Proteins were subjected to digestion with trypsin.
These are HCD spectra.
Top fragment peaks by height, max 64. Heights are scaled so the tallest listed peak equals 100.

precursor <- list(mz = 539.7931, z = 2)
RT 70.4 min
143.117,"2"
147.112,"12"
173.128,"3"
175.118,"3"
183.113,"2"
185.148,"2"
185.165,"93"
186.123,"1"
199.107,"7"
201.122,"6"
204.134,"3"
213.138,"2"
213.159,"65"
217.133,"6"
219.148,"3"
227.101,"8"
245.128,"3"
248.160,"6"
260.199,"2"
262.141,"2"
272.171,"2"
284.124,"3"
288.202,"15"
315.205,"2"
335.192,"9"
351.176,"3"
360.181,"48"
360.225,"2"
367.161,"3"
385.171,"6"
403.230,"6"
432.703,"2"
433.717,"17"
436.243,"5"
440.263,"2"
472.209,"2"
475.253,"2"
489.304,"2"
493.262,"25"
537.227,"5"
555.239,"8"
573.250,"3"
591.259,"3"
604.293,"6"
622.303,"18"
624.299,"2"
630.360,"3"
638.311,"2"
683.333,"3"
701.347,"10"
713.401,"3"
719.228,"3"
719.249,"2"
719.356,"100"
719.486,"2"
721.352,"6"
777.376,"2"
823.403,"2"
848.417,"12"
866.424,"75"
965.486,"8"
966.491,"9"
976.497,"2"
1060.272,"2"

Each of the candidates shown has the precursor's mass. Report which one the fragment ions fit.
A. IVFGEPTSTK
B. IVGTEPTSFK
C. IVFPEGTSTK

Candidate C: IVFPEGTSTK.

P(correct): 99%
Fragment annotation: 147.11: y1, 185.17: a2, 199.11: internal-PE-CO, 213.16: b2, 217.13: internal-FP-CO, 227.10: internal-PE, 245.13: internal-FP, 248.16: y2, 284.12: internal-PEG, 335.19: y3, 351.18: y7-H2O^2+, 360.18: y7^2+, 360.23: b3, 385.17: internal-PEGT, 433.72: y8^2+, 436.24: y4, 475.25: y5-H2O, 493.26: y5, 573.25: internal-PEGTST, 604.29: y6-H2O, 622.30: y6, 701.35: y7-H2O, 719.36: y7, 848.42: y8-H2O, 866.42: y8, 965.49: y9, 966.49: y9 isotope